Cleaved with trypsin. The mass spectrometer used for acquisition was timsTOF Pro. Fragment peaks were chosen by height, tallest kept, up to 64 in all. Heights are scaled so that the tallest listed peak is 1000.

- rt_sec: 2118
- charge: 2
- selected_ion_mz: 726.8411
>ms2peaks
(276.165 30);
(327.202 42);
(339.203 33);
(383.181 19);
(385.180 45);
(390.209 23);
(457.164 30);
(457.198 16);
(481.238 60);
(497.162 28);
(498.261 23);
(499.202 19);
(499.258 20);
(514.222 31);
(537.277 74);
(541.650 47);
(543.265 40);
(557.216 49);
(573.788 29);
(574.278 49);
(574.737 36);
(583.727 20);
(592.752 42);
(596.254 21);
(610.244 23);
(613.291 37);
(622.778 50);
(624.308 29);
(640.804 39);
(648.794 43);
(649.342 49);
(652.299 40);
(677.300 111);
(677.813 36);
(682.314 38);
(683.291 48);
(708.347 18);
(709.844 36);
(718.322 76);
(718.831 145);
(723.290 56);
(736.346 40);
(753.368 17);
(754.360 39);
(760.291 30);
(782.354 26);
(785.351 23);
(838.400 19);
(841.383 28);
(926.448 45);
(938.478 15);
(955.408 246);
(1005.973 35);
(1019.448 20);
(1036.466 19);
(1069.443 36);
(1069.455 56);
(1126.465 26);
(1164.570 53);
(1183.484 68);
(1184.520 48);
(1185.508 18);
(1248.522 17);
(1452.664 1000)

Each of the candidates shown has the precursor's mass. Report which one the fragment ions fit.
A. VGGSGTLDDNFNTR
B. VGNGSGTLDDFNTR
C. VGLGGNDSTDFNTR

VGLGGNDSTDFNTR, option C. Number of matched b and y ions: 5 for A, 6 for B and 13 for C.

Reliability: 99%
Annotated peaks:
y2 276.165
y3 390.209
y4 537.277
y5 652.299
y8 955.408
y9 1069.455
y10 1126.465
y11 1183.484
y12²⁺ 648.794
y13²⁺ 677.300
b4 327.202
b6 498.261
b7 613.291
y11-NH3²⁺ 583.727
b6-NH3 481.238
b7-NH3 596.254
b8-H2O 682.314
b8-NH3 683.291
precursor-NH3²⁺ 718.322
precursor 1452.664